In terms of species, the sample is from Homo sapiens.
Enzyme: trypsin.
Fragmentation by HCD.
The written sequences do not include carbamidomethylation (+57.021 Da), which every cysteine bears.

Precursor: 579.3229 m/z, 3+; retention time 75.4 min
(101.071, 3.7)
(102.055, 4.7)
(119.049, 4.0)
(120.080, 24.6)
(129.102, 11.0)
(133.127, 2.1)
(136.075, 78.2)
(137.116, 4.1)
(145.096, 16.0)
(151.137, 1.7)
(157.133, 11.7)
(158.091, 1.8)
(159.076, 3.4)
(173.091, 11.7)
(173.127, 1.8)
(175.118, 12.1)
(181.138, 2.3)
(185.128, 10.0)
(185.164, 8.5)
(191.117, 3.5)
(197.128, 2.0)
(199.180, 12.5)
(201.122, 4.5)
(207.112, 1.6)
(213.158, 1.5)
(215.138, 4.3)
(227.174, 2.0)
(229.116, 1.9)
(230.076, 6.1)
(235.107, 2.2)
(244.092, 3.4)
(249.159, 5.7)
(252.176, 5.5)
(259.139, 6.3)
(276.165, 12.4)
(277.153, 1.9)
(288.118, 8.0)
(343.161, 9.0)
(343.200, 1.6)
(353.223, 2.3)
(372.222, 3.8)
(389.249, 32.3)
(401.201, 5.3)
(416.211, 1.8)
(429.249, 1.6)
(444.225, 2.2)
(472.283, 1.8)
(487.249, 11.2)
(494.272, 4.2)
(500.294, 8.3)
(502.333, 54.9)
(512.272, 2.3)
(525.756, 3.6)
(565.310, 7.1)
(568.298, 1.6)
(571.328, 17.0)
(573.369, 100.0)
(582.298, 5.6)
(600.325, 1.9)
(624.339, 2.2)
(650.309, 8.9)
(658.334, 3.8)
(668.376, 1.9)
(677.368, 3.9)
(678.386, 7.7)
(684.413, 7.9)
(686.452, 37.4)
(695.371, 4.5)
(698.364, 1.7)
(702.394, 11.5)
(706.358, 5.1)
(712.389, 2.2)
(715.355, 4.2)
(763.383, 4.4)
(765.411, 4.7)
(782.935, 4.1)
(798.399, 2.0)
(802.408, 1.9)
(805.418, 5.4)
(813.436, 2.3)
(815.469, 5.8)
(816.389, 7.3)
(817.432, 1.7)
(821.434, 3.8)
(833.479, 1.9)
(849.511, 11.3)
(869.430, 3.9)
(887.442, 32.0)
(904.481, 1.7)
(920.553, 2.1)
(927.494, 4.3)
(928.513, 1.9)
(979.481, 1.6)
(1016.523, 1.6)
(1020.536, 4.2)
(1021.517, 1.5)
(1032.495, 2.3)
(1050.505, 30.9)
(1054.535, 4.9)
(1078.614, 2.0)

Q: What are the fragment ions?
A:
175.118,y1+
276.165,y2+
389.249,y3+
502.333,y4+
573.369,y5+
686.452,y6+
849.511,y7+
920.553,y8+
1078.614,y10+
668.376,y12++
173.091,b2+
288.118,b3+
401.201,b4+
658.334,b6+
887.442,b9+
444.225,b9++
1050.505,b10+
525.756,b10++
582.298,b11++
158.091,y1-NH3+
259.139,y2-NH3+
372.222,y3-NH3+
512.272,b5-NH3+
798.399,b8-H2O+
869.430,b9-H2O+
1032.495,b10-H2O+
145.096,a2+
157.133,internal LA-CO
159.076,internal SA
185.128,internal LA
197.128,internal LT-H2O
199.180,internal LL-CO
201.122,internal DI-CO
207.112,internal AY-CO
215.138,internal LT
227.174,internal LL
229.116,internal DI
235.107,internal AY
249.159,internal YL-CO
277.153,internal YL
416.211,internal KESA
102.055,imm. E
136.075,imm. Y

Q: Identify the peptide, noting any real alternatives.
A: TADIKESAAYLALLTR, probability 99%